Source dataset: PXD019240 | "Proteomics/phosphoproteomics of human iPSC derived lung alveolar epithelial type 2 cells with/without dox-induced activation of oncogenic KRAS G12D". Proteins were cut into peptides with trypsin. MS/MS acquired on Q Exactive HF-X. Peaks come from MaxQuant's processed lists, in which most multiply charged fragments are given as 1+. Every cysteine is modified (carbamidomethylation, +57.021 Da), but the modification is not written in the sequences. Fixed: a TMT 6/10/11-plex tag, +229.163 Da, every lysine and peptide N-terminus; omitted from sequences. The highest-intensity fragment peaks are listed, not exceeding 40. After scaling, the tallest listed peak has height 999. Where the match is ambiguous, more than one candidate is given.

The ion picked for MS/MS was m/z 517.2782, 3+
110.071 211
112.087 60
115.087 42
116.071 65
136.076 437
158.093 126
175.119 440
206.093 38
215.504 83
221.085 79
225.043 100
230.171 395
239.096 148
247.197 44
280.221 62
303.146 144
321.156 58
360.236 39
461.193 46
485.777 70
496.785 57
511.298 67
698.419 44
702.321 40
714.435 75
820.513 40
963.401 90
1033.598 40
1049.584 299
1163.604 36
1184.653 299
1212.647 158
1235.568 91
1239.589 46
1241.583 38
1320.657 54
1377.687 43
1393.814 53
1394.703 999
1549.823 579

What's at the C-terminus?
Arginine (R)

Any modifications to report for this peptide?
None to report.

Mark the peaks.
y1 +R = 175.119, y6 = 702.321, y8 +CT = 963.401, b5++ = 496.785, b6 +G = 1049.584, b7 +Y = 1212.647, y1-NH3 = 158.093, y2-NH3 = 321.156, a3 = 820.513, a7 = 1184.653, prec = 1549.823, immonium R-NH3 = 112.087, immonium Y = 136.076, whole tag = 230.171

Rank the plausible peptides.
KCTSGGYYR
Match confidence: secure, 99%
Also possible: -

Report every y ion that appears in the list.
y1, y6 and y8.

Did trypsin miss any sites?
Count: 1. Location: after K1.